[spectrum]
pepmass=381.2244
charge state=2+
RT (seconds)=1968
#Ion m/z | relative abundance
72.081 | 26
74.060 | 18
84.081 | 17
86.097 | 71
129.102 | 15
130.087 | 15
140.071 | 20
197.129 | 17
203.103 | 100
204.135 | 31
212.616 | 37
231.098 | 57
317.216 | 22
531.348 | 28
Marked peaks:
a2: 203.103
immonium L/I: 86.097
b2: 231.098
y2: 204.135
y5: 531.348
y3: 317.216
a1: 74.060
immonium K-NH3: 84.081
y1-NH3: 130.087
y1-H2O: 129.102
Assignment: TELTLGK
Conf.: 0.99
Precursor error: +1.5 ppm; Explained intensity: 79%; Bonds covered: 3 of 6; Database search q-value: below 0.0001; Source protein: Alpha-ketoacid dehydrogenase subunit beta (NMQ05_09280, A0ACD4B147); Location: 2-8; Measured neutral mass: 760.434 Da; Residues whose order the peaks leave open: T1-E2, L3-T4, G6-K7

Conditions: organism=Microbacterium sp. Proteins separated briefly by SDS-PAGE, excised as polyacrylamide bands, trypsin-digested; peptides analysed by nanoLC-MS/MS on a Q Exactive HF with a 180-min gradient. Proteins were cut into peptides with trypsin. Acquisition instrument: Q Exactive HF.